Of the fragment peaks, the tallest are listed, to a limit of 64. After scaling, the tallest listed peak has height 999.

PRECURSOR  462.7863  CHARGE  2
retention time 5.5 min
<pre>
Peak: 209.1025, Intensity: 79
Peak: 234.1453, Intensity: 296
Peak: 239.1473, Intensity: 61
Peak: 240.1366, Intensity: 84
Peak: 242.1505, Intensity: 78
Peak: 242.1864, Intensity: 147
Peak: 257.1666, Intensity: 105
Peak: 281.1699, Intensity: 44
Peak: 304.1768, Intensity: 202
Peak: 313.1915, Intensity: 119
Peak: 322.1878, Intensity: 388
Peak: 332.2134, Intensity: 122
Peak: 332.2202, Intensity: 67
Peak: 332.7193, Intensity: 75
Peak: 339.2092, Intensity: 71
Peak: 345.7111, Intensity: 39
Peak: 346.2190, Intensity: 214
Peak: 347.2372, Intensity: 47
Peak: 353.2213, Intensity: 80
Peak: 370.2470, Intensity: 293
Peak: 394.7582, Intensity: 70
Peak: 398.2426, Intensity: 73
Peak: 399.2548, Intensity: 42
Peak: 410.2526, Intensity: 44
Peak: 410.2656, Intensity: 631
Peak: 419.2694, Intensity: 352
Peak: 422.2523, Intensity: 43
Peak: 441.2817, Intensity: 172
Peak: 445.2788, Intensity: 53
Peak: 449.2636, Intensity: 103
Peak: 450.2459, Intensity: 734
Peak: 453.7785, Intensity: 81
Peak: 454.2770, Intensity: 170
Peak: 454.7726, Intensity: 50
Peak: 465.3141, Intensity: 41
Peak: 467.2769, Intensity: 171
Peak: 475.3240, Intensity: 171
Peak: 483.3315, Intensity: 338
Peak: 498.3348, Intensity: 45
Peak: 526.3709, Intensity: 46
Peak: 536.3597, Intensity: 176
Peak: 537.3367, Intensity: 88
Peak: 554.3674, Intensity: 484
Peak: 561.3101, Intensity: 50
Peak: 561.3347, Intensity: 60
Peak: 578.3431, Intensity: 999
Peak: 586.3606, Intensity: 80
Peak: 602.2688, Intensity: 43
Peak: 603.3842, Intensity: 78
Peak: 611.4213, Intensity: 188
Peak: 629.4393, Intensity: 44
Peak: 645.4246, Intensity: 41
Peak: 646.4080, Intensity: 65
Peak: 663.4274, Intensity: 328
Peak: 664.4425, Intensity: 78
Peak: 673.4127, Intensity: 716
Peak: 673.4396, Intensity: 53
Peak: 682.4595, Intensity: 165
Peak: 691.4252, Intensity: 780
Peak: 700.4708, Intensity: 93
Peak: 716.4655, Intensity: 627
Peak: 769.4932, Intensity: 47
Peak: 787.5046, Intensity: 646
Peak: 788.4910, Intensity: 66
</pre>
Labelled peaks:
m/z 234.1453: y2
m/z 475.3240: y4
m/z 603.3842: y5
m/z 716.4655: y6
m/z 787.5046: y7
m/z 209.1025: b2
m/z 322.1878: b3
m/z 450.2459: b4
m/z 578.3431: b5
m/z 691.4252: b6
m/z 346.2190: b6^2
m/z 410.2656: b7^2
m/z 586.3606: y5-NH3
m/z 769.4932: y7-H2O
m/z 304.1768: b3-H2O
m/z 561.3101: b5-NH3
m/z 673.4127: b6-H2O
m/z 422.2523: a4
m/z 663.4274: a6
m/z 453.7785: precursor-H2O^2
m/z 454.2770: precursor-NH3^2
m/z 242.1505: internal-LQ
m/z 242.1864: internal-KI
m/z 370.2470: internal-LQK
m/z 441.2817: internal-ALQK
m/z 483.3315: internal-LQKI
Top hit: HALQKIKS
P(correct): 0.99
PTMs: none; Elemental formula: C41H73N13O11; Monoisotopic mass: 923.5553 Da; Intensity explained: 70%; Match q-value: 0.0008; Protein match: Phenylalanine-4-hydroxylase (Pah, P16331); Residues the ladder does not order: none

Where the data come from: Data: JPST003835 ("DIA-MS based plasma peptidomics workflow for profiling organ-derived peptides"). The sample derives from Mus musculus. Experimental condition: material: liver; extract: endogenous peptide extract. Take into account that no protease digestion was applied to these peptides. The spectra were recorded on timsTOF HT.